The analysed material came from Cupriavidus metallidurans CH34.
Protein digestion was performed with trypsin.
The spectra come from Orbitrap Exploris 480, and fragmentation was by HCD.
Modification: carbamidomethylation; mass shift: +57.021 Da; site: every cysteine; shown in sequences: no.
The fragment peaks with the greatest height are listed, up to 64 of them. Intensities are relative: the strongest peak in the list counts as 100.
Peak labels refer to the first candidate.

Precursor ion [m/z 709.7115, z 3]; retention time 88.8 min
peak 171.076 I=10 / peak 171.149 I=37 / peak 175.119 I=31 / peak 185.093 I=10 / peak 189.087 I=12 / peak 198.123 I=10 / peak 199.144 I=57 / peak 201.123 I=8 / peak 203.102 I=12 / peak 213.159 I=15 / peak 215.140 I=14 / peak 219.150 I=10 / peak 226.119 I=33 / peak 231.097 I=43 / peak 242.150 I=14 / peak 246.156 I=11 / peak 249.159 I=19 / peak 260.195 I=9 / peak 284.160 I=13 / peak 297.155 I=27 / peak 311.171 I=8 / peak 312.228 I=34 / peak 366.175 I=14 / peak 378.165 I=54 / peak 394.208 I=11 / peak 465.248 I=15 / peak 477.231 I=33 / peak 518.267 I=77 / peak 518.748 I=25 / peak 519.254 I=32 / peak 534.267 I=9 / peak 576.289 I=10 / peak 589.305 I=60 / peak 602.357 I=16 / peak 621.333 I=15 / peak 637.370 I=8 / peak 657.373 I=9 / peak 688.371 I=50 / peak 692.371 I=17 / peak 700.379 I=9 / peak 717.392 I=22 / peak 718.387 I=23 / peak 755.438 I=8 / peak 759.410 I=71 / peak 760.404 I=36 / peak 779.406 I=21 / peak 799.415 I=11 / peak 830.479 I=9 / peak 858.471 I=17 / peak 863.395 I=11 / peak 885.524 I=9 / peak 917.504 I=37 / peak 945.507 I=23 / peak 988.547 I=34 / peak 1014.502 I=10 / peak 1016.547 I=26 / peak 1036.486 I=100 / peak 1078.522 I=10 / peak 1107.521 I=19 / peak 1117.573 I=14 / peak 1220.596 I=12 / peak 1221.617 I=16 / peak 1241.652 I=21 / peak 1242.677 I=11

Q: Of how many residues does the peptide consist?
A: It has 21 residues.

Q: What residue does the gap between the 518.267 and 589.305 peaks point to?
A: The gap amounts to 71.038; the matching residue is alanine (A) at residue mass 71.037.

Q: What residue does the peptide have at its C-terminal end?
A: Arginine [R].

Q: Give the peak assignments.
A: 175.12 y1; 246.16 y2; 518.27 y5; 589.31 y6; 688.37 y7; 759.41 y8; 858.47 y9; 945.51 y10; 1016.55 y11; 1241.65 y13; 621.33 y13^2; 231.10 b2; 378.17 b3; 477.23 b4; 760.40 y16-18^2; 203.10 a2; 198.12 internal QP-28; 213.16 internal VI; 226.12 internal QP; 242.15 internal IQ; 297.16 internal QPA; 394.21 internal QPAP; 465.25 internal PAPQA

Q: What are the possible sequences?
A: TEFVIQPAPQASVAVAGSQAR (0.99)